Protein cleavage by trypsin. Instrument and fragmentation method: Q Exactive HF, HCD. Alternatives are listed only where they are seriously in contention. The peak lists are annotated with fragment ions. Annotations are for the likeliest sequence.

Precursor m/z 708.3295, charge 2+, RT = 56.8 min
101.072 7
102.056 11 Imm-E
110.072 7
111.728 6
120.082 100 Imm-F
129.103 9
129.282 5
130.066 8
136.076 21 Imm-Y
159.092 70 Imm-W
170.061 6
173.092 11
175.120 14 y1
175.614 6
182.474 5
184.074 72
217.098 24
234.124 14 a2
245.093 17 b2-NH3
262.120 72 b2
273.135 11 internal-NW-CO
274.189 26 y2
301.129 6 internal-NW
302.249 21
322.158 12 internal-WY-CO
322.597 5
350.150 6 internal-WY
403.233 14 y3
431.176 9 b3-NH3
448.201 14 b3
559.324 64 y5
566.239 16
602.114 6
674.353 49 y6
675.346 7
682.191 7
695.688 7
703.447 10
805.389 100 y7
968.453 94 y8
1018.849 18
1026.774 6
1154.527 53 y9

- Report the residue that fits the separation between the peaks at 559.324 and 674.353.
  A gap of 115.029 fits aspartate (D), residue mass 115.027.

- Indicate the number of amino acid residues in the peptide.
  A total of 11 residues.

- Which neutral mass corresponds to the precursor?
  Multiplying (m/z − 1.00728) by 2 gives a neutral mass of 1414.644 Da.

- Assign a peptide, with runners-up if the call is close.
  FNWYMDGVEVR
Conf.: 99%
Could also be: none found

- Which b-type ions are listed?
  b2 and b3.